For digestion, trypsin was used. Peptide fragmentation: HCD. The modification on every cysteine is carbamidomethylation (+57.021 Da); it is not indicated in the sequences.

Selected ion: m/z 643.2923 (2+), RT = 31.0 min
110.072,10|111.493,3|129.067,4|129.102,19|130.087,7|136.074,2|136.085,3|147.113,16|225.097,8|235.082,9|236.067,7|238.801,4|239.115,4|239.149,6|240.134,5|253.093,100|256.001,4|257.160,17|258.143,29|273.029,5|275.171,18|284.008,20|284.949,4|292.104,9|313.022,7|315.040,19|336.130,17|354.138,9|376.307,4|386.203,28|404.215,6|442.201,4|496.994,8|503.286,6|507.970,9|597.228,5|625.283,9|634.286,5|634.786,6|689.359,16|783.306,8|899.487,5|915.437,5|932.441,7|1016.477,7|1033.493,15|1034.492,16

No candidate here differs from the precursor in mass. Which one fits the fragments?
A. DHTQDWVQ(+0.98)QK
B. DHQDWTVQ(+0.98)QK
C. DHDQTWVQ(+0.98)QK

DHTQDWVQ(+0.98)QK, listed as A. Matching the b and y ions to the spectrum gives 11 for A, 7 for B and 9 for C.

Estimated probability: 0.99
Ions assigned: 147.113 -> y1 +K, 275.171 -> y2 +Q, 404.215 -> y3 +Q(+0.98), 503.286 -> y4 +V, 689.359 -> y5 +W, 932.441 -> y7 +QD, 1033.493 -> y8 +T, 253.093 -> b2 +DH, 354.138 -> b3 +T, 597.228 -> b5 +QD, 783.306 -> b6 +W, 129.102 -> y1-H2O, 130.087 -> y1-NH3, 257.160 -> y2-H2O, 258.143 -> y2-NH3, 386.203 -> y3-H2O, 1016.477 -> y8-NH3, 235.082 -> b2-H2O, 336.130 -> b3-H2O, 225.097 -> a2, 634.286 -> p-H2O^2, 634.786 -> p-NH3^2, 239.115 -> int. HT, 110.072 -> imm(H), 1034.492 -> y8 M+1